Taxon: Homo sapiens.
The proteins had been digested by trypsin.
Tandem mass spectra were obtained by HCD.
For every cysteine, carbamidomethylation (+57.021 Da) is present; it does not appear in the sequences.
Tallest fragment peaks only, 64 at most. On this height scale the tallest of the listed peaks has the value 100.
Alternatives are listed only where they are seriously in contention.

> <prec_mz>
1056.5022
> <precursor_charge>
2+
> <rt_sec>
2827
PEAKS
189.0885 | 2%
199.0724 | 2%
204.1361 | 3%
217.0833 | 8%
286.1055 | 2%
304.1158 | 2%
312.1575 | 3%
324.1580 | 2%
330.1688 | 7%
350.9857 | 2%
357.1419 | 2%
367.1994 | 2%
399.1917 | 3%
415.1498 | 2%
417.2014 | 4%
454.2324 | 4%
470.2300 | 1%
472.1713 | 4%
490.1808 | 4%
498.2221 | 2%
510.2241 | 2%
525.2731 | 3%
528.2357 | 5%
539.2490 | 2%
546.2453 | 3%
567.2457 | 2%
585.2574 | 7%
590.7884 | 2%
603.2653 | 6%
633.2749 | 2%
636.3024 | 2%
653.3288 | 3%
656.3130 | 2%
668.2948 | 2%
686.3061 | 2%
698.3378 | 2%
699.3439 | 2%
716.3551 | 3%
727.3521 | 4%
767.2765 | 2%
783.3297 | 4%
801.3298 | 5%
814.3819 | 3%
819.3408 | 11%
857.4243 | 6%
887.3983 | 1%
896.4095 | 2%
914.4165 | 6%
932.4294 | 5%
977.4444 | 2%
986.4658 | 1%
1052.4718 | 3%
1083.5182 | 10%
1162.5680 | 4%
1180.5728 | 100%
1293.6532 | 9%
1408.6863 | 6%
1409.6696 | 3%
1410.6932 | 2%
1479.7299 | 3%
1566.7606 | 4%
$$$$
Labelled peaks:
* 204.1361 = y_2 +GK
* 367.1994 = y_3 +Y
* 454.2324 = y_4 +S
* 525.2731 = y_5 +A
* 653.3288 = y_6 +Q
* 857.4243 = y_8 +GF
* 986.4658 = y_9 +E
* 1083.5182 = y_10 +P
* 1180.5728 = y_11 +P
* 590.7884 = y_11++
* 1293.6532 = y_12 +L
* 1408.6863 = y_13 +D
* 1479.7299 = y_14 +A
* 1566.7606 = y_15 +S
* 217.0833 = b_2 +SE
* 330.1688 = b_3 +L
* 417.2014 = b_4 +S
* 546.2453 = b_5 +E
* 633.2749 = b_6 +S
* 819.3408 = b_8 +AD
* 932.4294 = b_9 +L
* 636.3024 = y_6-NH3
* 1162.5680 = y_11-H2O
* 199.0724 = b_2-H2O
* 312.1575 = b_3-H2O
* 399.1917 = b_4-H2O
* 528.2357 = b_5-H2O
* 686.3061 = b_7-H2O
* 801.3298 = b_8-H2O
* 914.4165 = b_9-H2O
* 189.0885 = a_2
* 286.1055 = int(SES-H2O)
* 304.1158 = int(SES)
* 324.1580 = int(PPE)
* 656.3130 = int(PPEGFQ)
Assignment: SELSESADLPPEGFQASYGK (99%)
Calculated mass: 2110.9695 Da
Precursor mass error: +9.6 ppm
Matched intensity: 77%
Cleavages seen: 16 of 19
Source protein: Serine/threonine-protein kinase Nek10 (NEK10, Q6ZWH5)
Taxon: Homo sapiens
Neutral mass: 2110.990 Da
Order taken from the database: S1-E2, G13-F14, G19-K20